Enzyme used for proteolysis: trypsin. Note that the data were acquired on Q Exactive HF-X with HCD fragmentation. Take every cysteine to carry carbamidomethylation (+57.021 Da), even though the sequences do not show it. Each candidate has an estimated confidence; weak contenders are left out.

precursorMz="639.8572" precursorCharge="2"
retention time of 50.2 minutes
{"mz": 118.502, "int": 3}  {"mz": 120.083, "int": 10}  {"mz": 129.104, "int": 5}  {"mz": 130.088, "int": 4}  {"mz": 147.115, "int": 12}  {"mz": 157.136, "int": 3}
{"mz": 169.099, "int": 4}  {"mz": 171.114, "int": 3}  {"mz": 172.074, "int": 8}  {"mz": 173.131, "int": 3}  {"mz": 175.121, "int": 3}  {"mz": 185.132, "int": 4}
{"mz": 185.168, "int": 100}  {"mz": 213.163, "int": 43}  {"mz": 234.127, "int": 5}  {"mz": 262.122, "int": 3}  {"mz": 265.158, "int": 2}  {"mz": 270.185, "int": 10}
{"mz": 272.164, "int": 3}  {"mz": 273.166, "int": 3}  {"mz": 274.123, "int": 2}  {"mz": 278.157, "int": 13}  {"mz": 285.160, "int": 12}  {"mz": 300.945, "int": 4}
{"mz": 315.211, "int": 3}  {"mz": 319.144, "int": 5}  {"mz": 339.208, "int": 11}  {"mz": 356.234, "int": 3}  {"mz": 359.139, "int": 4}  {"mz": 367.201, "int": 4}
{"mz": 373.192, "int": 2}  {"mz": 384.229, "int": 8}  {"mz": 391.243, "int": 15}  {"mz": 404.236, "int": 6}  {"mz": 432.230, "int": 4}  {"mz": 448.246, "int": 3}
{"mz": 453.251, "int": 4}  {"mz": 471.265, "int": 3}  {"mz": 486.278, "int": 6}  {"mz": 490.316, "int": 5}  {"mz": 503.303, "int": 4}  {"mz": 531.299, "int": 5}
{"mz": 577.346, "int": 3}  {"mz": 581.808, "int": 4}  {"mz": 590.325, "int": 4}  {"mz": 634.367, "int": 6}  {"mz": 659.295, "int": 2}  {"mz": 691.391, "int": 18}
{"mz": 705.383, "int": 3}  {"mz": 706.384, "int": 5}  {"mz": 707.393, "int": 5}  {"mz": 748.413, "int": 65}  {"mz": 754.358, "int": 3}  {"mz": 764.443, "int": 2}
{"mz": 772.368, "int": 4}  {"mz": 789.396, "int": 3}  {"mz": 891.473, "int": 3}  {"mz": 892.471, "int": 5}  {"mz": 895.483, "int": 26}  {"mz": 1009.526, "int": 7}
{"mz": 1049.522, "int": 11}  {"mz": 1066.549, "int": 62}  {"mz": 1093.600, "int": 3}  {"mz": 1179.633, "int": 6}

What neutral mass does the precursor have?
The expression (m/z − 1.00728) × 2 evaluates to 1277.700 Da.

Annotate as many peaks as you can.
y1 +K (147.115), y2 +M (278.157), y3 +L (391.243), y4 +V (490.316), y5 +S (577.346), y6 +G (634.367), y7 +G (691.391), y8 +G (748.413), y9 +F (895.483), y9^2+ (448.246), y10 +N (1009.526), y11 +G (1066.549), y12 +L (1179.633), y12^2+ (590.325), b2 +VL (213.163), b3 +G (270.185), b4 +N (384.229), b5 +F (531.299), b9 (789.396), y1-H2O (129.104), y1-NH3 (130.088), y11-NH3 (1049.522), y12-NH3^2+ (581.808), b4-NH3 (367.201), b9-NH3 (772.368), a2 (185.168), a4 (356.234), a5 (503.303), int. LG (171.114), int. GN (172.074), int. NF-CO (234.127), int. NF (262.122), int. LGN (285.160), int. GNF (319.144), int. LGNF (432.230), Imm-F (120.083)

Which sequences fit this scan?
* VLGNFGGGSVLMK (99%)